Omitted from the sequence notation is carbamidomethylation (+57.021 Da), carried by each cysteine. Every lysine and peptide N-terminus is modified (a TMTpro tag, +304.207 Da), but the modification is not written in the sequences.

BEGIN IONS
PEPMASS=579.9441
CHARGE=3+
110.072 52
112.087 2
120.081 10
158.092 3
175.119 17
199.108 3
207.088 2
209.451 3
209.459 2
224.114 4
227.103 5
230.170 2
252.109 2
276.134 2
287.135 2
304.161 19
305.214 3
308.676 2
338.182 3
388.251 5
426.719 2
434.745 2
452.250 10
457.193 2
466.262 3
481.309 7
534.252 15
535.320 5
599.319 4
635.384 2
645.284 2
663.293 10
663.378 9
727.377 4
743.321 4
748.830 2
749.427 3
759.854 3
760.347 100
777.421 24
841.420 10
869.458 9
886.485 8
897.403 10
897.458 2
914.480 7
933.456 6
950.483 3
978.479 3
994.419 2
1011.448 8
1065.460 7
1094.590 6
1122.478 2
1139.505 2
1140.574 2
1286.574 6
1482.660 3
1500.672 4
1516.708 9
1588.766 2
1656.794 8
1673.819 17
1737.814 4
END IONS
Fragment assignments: 110.07: immonium H, 112.09: immonium R-NH3, 120.08: immonium F, 158.09: y1-NH3, 175.12: y1, 199.11: internal PE-CO, 224.11: internal NH-CO, 227.10: internal PE, 252.11: internal NH, 276.13: internal FQ, 287.14: y2-NH3, 304.16: y2, 305.21: cleaved tag, 452.25: b1, 457.19: internal PETQ[+0.9840], 534.25: y4, 535.32: b2-CH4SO, 599.32: b2, 645.28: y5-H2O, 663.29: y5, 663.38: b3-CH4SO, 727.38: b3, 743.32: y6-NH3, 760.35: y6, 777.42: b4-CH4SO, 841.42: b4, 897.40: y7, 914.48: b5-CH4SO, 950.48: a5, 978.48: b5, 994.42: y8-NH3, 1011.45: y8, 1122.48: y9-NH3, 1139.51: y9, 1140.57: b7-CH4SO, 1286.57: y10, 1737.81: precursor
Best candidate: M[+15.9949]FQNHPETQ[+0.9840]ER
Certainty: 98%
Modified residues: oxidation on M1 and deamidation on Q9
Molecular formula: C67[13C]7H113N19[15N]2O25S
Calculated monoisotopic mass: 1736.8113 Da
Precursor error: -0.5 ppm
Share of listed intensity explained: 75%
Bonds covered: 9 of 10
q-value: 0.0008
Species: Python bivittatus
Observed mass: 1736.810 Da
Residues whose order the peaks leave open: T8-Q9

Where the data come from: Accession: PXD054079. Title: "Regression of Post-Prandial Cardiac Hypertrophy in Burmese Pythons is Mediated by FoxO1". Species of origin: Python bivittatus. The sample: material: heart ventricle tissue; mixed: pooled feeding timepoints (TMT multiplex). Peptides were generated by digestion with trypsin. Measured on Q Exactive HF-X. These are deconvoluted peaks, so an ion of higher charge, the precursor included, can appear at its 1+ m/z.